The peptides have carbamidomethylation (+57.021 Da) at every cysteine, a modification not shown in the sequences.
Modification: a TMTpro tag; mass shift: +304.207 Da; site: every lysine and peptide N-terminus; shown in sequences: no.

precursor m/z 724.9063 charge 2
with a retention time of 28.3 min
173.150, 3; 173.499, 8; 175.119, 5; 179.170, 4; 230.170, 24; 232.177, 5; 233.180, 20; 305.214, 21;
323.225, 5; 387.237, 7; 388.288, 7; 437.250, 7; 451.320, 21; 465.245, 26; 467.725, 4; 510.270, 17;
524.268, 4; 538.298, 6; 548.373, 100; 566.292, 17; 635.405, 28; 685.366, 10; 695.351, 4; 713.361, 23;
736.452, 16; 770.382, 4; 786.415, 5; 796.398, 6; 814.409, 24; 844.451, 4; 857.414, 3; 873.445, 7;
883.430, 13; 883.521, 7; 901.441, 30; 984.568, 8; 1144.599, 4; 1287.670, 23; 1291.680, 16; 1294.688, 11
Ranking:
* CTFTSPK - 99%
Modified residues: only the fixed ones
Molecular formula: C52[13C]14H107N11[15N]4O18S
Calculated mass: 1447.7990 Da
Mass error: -0.7 ppm
Bond coverage: 6 of 6
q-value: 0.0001
Species: Rattus norvegicus
Order taken from the database: none
Assignments: cleaved tag = 305.21, a1+ = 437.25, y1+ = 451.32, b1+ = 465.25, a2+ = 538.30, y2+ = 548.37, b2+ = 566.29, y3+ = 635.41, a3+ = 685.37, b3-H2O+ = 695.35, b3+ = 713.36, y4+ = 736.45, a4+ = 786.42, b4-H2O+ = 796.40, b4+ = 814.41, a5+ = 873.45, b5-H2O+ = 883.43, y5+ = 883.52, b5+ = 901.44, y6+ = 984.57

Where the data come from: Biological source: Rattus norvegicus. The sample: material: whole brain. Cleaved with trypsin. Measured on Orbitrap Fusion (HCD).